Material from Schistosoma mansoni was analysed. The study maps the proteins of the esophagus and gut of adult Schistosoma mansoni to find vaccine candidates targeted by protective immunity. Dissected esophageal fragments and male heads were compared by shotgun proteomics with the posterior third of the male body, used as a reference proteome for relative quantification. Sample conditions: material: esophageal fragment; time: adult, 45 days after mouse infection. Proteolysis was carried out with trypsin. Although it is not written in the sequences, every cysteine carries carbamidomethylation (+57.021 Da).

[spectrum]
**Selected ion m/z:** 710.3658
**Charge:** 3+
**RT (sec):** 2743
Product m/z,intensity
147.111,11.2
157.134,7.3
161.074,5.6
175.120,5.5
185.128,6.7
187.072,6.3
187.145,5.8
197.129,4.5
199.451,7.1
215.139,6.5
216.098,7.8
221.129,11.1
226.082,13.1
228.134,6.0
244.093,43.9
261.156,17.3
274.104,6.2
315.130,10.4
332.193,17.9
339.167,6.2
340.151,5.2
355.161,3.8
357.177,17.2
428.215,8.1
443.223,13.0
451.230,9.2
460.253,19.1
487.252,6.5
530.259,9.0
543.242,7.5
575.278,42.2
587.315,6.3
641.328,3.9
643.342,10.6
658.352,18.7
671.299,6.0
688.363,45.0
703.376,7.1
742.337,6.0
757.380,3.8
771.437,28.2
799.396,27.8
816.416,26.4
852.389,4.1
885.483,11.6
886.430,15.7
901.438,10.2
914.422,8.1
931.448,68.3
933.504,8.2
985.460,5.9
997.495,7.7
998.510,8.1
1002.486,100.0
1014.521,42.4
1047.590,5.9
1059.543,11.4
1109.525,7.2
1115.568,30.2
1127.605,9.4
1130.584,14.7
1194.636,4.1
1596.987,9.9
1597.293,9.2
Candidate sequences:
#1 KKQSDAINELADQLDQANK	99%
Elemental formula: C88H149N27O34
Calculated monoisotopic mass: 2128.0760 Da
Precursor mass error: -0.2 ppm
Share of listed intensity explained: 75%
Ion assignments: {"1002.49": "y9+", "931.45": "y8+", "688.36": "y6+", "244.09": "NE internal", "1014.52": "b9+", "575.28": "y5+", "1115.57": "y10+", "771.44": "b7+", "799.40": "y7-NH3+", "816.42": "y7+", "460.25": "y4+", "658.35": "b6+", "332.19": "y3+", "261.16": "y2+", "357.18": "INE internal", "226.08": "NE-H2O internal", "443.22": "y4-NH3+", "885.48": "b8+", "147.11": "y1+", "315.13": "ADQ internal", "1127.61": "b10+", "428.22": "AINE internal", "914.42": "y8-NH3+", "216.10": "QS internal", "997.50": "b9-NH3+", "157.13": "AI-CO internal", "185.13": "AI internal", "587.32": "b5+", "187.07": "DA internal", "274.10": "SDA internal", "339.17": "INE-H2O internal", "228.13": "b4-NH3++", "985.46": "y9-NH3+", "641.33": "b6-NH3+"}